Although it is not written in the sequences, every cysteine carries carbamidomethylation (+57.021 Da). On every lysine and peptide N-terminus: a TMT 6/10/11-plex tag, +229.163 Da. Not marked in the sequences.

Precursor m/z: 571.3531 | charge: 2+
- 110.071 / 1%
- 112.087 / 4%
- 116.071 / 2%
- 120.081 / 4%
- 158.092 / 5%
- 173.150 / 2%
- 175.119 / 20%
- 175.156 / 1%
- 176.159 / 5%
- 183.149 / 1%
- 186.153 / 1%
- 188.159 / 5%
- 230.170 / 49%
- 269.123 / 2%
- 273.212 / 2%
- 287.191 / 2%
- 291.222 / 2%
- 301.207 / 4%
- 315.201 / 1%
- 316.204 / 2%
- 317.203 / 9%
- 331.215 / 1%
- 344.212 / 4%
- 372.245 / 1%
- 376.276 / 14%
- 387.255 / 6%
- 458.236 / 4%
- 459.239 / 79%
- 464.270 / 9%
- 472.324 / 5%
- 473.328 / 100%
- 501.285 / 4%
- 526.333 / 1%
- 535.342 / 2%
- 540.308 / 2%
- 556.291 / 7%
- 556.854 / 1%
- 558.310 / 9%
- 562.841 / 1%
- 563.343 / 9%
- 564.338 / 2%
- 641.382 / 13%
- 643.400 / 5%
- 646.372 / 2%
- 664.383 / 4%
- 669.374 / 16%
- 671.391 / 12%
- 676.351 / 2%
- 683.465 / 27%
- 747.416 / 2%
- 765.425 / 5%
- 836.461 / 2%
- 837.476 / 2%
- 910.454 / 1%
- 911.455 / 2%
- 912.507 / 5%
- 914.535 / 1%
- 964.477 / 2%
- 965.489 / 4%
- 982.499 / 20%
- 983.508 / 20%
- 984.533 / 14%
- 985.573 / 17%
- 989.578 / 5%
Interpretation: GGDPIPK (98%)
Mods: only the fixed ones
Elemental formula: C46[13C]8H90N10[15N]2O14
Theoretical neutral mass: 1140.6909 Da
Intensity explained: 55%
Bonds covered: 6 of 6
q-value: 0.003
Neutral mass: 1140.692 Da
Termini: one end was not made by the enzyme
Order not shown by the fragments: none
Peak labels: tag ion (230.170) | b(1) (287.191) | b(2) (344.212) | y(1) (376.276) | b(3) (459.239) | y(2) (473.328) | b(4) (556.291) | prec-NH3++ (562.841) | a(5) (641.382) | b(5) (669.374) | y(4) (683.465)

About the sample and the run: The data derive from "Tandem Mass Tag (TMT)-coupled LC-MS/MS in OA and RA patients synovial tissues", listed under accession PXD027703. The biological source of the sample is Homo sapiens. Recorded for this sample: run type: fraction series; material: synovial tissue; mixed groups: rheumatoid arthritis pools and osteoarthritis pools; extract: high pH reversed-phase peptide fraction. Protein digestion was performed with trypsin. Spectra were acquired by HCD fragmentation; the instrument was Q Exactive.